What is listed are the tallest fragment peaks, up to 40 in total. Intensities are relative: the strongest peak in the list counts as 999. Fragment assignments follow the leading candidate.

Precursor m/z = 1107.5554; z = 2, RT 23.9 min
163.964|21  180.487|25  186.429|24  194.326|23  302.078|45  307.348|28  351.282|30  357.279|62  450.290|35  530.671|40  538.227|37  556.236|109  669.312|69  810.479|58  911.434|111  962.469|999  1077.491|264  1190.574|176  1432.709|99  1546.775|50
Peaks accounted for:
mz,ion
962.469,y8+
1077.491,y9+ +D
1190.574,y10+ +L
1432.709,y12+ +EI
556.236,b6+
669.312,b7+ +L
911.434,b9+ +LE
538.227,b6-H2O+
First choice: [Carbamidomethyl]-GDPASALLEILDPEQNTAFR
Assignment confidence: 0.35

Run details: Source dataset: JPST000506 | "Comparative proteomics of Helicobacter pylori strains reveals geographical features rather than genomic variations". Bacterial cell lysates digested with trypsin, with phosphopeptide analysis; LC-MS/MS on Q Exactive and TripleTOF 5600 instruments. Conditions of this sample: organism: Helicobacter pylori. The proteins underwent trypsin digestion.